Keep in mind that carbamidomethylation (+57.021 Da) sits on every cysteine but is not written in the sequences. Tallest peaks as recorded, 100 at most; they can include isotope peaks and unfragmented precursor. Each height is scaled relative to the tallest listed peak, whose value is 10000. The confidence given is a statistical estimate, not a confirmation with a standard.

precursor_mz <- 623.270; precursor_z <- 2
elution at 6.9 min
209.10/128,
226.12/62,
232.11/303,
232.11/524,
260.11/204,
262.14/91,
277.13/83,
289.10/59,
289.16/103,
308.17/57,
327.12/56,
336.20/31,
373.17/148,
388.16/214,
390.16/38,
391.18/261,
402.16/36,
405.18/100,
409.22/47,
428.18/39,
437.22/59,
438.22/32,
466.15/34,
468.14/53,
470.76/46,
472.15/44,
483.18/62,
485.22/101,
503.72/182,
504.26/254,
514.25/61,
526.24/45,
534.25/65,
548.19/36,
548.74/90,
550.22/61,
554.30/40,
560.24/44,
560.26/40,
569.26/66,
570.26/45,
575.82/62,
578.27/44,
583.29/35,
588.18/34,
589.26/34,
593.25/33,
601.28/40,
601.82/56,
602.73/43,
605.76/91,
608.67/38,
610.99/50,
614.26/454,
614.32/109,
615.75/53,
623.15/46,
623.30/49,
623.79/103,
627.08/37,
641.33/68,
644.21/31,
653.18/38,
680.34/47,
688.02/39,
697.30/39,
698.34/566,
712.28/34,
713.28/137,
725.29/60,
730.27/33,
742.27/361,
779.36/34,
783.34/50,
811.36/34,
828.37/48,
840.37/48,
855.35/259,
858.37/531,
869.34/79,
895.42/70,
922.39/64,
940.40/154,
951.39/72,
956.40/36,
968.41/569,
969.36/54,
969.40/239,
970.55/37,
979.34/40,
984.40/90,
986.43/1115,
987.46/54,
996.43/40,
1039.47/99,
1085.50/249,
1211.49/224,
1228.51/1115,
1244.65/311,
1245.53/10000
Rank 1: CVQCGHLEDK (confidence 99%)
Modifications: only the fixed ones
Elemental formula: C49H80N16O18S2
Calculated mass: 1244.5278 Da
Backbone bonds with an ion: 9 of 9
Organism: Akkermansia muciniphila
Observed mass: 1244.525 Da
Order taken from the database: none
Fragment annotation: y2+ = 262.14, y3+ = 391.18, y4+ = 504.26, y5+ = 641.33, y6+ = 698.34, y7+ = 858.37, y8+ = 986.43, y9+ = 1085.50, b2+ = 260.11, b3+ = 388.16, b4+ = 548.19, b6+ = 742.27, b7+ = 855.35, b7++ = 428.18, b8+ = 984.40, b9++ = 550.22, y3-H2O+ = 373.17, y6-H2O+ = 680.34, y7-H2O+ = 840.37, y8-H2O+ = 968.41, y8-NH3+ = 969.40, y9-H2O++ = 534.25, b5-NH3+ = 588.18, a2+ = 232.11, a8+ = 956.40, p-H2O++ = 614.26, p+ = 1245.53, internal GHL = 308.17

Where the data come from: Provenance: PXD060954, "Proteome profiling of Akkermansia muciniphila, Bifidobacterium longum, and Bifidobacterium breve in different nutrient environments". The sample analysed here came from Akkermansia muciniphila ATCC BAA-835. Sample details: strain: ATCC BAA-835; treatment: monoculture; medium: BHI base medium; material: cell pellet; time: 24 h. Peptides were generated by digestion with trypsin. Measurements were performed with timsTOF Pro as the instrument.